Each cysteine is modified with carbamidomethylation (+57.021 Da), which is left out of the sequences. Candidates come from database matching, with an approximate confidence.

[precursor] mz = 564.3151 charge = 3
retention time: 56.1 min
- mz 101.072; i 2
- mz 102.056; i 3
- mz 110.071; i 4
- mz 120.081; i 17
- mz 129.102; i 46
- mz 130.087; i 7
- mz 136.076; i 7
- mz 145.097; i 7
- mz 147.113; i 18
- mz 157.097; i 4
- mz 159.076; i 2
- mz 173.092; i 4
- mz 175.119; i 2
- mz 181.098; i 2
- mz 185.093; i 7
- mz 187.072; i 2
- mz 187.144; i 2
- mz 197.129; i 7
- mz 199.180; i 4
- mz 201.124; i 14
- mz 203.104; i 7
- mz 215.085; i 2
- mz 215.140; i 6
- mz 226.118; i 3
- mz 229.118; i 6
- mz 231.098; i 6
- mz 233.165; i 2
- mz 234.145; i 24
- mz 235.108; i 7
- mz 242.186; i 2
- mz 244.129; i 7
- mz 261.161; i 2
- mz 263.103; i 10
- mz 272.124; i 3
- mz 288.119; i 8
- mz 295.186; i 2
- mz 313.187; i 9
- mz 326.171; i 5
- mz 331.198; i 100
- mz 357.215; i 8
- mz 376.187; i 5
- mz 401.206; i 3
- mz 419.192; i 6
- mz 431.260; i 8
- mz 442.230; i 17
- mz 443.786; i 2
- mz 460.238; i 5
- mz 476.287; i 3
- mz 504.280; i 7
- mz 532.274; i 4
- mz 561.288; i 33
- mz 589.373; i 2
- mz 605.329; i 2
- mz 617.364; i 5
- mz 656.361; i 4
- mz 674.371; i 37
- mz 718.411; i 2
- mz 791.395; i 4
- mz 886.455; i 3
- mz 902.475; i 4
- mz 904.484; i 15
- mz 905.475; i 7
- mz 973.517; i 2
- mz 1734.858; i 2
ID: IKDFITADILTEPSK
Assignment confidence: confident, 99%
Monoisotopic mass: 1689.9189 Da
Protein match: Lipoprotein (FUT82_01820, A0AAF1DBI8)
Residues: 190-204
Neutral mass: 1689.923 Da
Order not shown by the fragments: I1-K2
Identified fragments:
- mz 101.072; i 2; annotation ?
- mz 102.056; i 3; annotation Imm-E
- mz 110.071; i 4; annotation ?
- mz 120.081; i 17; annotation Imm-F
- mz 129.102; i 46; annotation y1-H2O
- mz 130.087; i 7; annotation y1-NH3
- mz 136.076; i 7; annotation ?
- mz 145.097; i 7; annotation int TA-CO
- mz 147.113; i 18; annotation y1
- mz 157.097; i 4; annotation y3-H2O^2
- mz 159.076; i 2; annotation int AD-CO
- mz 173.092; i 4; annotation int TA
- mz 175.119; i 2; annotation ?
- mz 181.098; i 2; annotation ?
- mz 185.093; i 7; annotation int PS
- mz 187.072; i 2; annotation int AD
- mz 187.144; i 2; annotation int IT-CO
- mz 197.129; i 7; annotation int IT-H2O
- mz 199.180; i 4; annotation ?
- mz 201.124; i 14; annotation int DI-CO
- mz 203.104; i 7; annotation int TE-CO
- mz 215.085; i 2; annotation ?
- mz 215.140; i 6; annotation int IT
- mz 226.118; i 3; annotation ?
- mz 229.118; i 6; annotation int DI
- mz 231.098; i 6; annotation int TE
- mz 233.165; i 2; annotation int FI-CO
- mz 234.145; i 24; annotation y2
- mz 235.108; i 7; annotation int DF-CO
- mz 242.186; i 2; annotation b2
- mz 244.129; i 7; annotation b4-NH3^2
- mz 261.161; i 2; annotation int FI
- mz 263.103; i 10; annotation int DF
- mz 272.124; i 3; annotation ?
- mz 288.119; i 8; annotation int TAD
- mz 295.186; i 2; annotation ?
- mz 313.187; i 9; annotation y3-H2O
- mz 326.171; i 5; annotation ?
- mz 331.198; i 100; annotation y3
- mz 357.215; i 8; annotation b3
- mz 376.187; i 5; annotation int DFI
- mz 401.206; i 3; annotation int ITAD
- mz 419.192; i 6; annotation ?
- mz 431.260; i 8; annotation ?
- mz 442.230; i 17; annotation y4-H2O
- mz 443.786; i 2; annotation ?
- mz 460.238; i 5; annotation y4
- mz 476.287; i 3; annotation a4
- mz 504.280; i 7; annotation b4
- mz 532.274; i 4; annotation ?
- mz 561.288; i 33; annotation y5
- mz 589.373; i 2; annotation a5
- mz 605.329; i 2; annotation ?
- mz 617.364; i 5; annotation b5
- mz 656.361; i 4; annotation y6-H2O
- mz 674.371; i 37; annotation y6
- mz 718.411; i 2; annotation b6
- mz 791.395; i 4; annotation ?
- mz 886.455; i 3; annotation ?
- mz 902.475; i 4; annotation y8
- mz 904.484; i 15; annotation b8
- mz 905.475; i 7; annotation ?
- mz 973.517; i 2; annotation y9
- mz 1734.858; i 2; annotation ?

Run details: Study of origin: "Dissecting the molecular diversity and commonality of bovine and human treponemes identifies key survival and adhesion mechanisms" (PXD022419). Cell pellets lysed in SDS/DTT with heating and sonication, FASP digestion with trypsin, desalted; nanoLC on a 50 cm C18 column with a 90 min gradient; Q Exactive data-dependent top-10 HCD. The digesting enzyme was trypsin. Acquisition was done on Q Exactive.